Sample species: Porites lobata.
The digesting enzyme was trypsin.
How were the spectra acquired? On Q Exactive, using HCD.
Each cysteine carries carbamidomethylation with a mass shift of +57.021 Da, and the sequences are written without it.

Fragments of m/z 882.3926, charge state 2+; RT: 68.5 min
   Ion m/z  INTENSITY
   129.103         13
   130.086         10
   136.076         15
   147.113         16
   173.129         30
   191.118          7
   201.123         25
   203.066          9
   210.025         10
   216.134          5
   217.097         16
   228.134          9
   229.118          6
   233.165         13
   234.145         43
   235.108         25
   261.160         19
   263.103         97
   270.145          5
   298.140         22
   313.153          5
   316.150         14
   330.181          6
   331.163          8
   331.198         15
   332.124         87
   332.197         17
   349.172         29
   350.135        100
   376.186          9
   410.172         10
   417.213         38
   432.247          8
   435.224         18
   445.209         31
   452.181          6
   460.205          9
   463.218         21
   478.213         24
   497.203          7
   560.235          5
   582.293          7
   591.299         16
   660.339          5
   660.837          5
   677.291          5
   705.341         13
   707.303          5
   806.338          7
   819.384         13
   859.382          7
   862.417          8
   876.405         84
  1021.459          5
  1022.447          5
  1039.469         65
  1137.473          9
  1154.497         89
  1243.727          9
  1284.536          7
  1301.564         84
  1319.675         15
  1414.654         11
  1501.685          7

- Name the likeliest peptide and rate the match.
  FDSLFDYGNNLEDSK
How sure: near certain

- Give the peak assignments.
  129.103 → y1-H2O
130.086 → y1-NH3
136.076 → Y immonium
147.113 → y1
173.129 → internal SL-CO
201.123 → internal SL
203.066 → internal DS
216.134 → y2-H2O
228.134 → internal NL
233.165 → internal LF-CO
234.145 → y2
235.108 → a2
261.160 → internal LF
263.103 → b2
298.140 → internal DSL-H2O
316.150 → internal DSL
331.163 → y3-H2O
332.124 → b3-H2O
349.172 → y3
350.135 → b3
376.186 → internal LFD
435.224 → a4
445.209 → b4-H2O
460.205 → y4-H2O
463.218 → b4
478.213 → y4
591.299 → y5
705.341 → y6
707.303 → b6-H2O
819.384 → y7
859.382 → y8-NH3
876.405 → y8
1021.459 → y9-H2O
1022.447 → y9-NH3
1039.469 → y9
1137.473 → y10-NH3
1154.497 → y10
1284.536 → y11-NH3
1301.564 → y11
1414.654 → y12
1501.685 → y13